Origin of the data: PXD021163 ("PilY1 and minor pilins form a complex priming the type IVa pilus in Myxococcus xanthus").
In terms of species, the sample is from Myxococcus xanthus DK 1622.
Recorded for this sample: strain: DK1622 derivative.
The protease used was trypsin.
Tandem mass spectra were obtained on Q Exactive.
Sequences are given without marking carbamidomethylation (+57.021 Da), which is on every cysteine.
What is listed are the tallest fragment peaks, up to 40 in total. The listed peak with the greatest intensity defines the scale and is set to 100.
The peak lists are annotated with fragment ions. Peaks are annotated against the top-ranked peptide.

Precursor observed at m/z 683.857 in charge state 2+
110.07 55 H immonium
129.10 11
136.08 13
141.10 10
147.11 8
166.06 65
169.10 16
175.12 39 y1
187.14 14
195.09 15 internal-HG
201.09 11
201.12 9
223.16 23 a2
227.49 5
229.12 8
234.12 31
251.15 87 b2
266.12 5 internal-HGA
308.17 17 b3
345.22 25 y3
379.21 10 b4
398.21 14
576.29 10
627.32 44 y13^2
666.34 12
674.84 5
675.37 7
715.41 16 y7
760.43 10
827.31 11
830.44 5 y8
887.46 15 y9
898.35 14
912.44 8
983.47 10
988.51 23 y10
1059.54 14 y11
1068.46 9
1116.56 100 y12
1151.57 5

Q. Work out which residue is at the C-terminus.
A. Arginine, R.

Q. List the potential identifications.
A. IHGATGDALADAVR (99%)

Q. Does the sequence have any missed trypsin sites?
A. Zero.

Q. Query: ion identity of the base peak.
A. At m/z 1116.56: y12, corresponding to the last 12 residues (GATGDALADAVR), charge 1+.

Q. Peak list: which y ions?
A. y1, y3, y7, y8, y9, y10, y11, y12 and y13.